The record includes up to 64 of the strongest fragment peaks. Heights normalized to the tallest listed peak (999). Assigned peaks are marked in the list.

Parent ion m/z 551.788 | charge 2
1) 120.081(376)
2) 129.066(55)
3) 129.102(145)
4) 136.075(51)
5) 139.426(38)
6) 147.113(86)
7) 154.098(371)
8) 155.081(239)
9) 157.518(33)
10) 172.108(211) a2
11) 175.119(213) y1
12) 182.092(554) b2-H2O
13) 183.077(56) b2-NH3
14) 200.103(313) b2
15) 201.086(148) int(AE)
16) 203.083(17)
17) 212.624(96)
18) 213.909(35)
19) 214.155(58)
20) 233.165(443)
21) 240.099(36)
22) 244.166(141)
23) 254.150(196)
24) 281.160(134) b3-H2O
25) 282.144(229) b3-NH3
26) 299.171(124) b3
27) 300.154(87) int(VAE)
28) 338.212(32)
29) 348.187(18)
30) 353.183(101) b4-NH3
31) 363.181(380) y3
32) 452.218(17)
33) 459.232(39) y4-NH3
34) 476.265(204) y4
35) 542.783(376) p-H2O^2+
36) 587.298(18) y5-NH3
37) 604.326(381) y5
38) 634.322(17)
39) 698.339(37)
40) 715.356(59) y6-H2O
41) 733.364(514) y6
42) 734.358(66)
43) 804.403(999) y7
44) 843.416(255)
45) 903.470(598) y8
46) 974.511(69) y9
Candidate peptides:
1) QAVAEQLGMR	very strong, 99%
Elemental formula: C45H79N15O15S | Calculated mass: 1101.5601 Da | Share of listed intensity explained: 67% | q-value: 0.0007 | Source protein: Acyl carrier protein (acpP, S7Y8G3) | Protein's organism: Acinetobacter junii | Residues whose order the peaks leave open: G8-M9

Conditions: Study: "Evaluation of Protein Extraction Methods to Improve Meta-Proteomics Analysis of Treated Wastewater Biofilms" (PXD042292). Digestion was done with trypsin. Spectra from Q Exactive HF.